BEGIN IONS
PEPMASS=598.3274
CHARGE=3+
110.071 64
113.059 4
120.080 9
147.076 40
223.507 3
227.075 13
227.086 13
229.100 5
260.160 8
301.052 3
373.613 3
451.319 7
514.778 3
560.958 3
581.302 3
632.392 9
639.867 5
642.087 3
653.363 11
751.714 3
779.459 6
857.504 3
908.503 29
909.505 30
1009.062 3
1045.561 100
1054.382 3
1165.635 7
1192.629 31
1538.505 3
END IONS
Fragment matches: y(1)+ 147.076, y(2)+ 260.160, b(3)+ 632.392, b(4)+ 779.459, b(5)+ 908.503, b(6)+ 1045.561, b(7)+ 1192.629, b(8)++ 653.363, internal-PM 229.100, Imm-H 110.071, Imm-F 120.080, b(5)+ isotope 909.505
What it could be:
1. [TMTpro]-VLDFEHFLPMLQ [near certain, 99%]
Monoisotopic mass: 1791.9554 Da
Error: +2.8 ppm
Matched intensity: 80%
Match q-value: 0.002
Precursor neutral mass: 1791.960 Da
Residues the ladder does not order: V1-D3, P9-M10

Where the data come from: Source species: Rattus norvegicus. Sample details: material: primary neurons. The peptides come from proteins digested with trypsin. MS used: Orbitrap Exploris 480. The peak lists were processed by MaxQuant, which moves fragments of known charge to their 1+ m/z.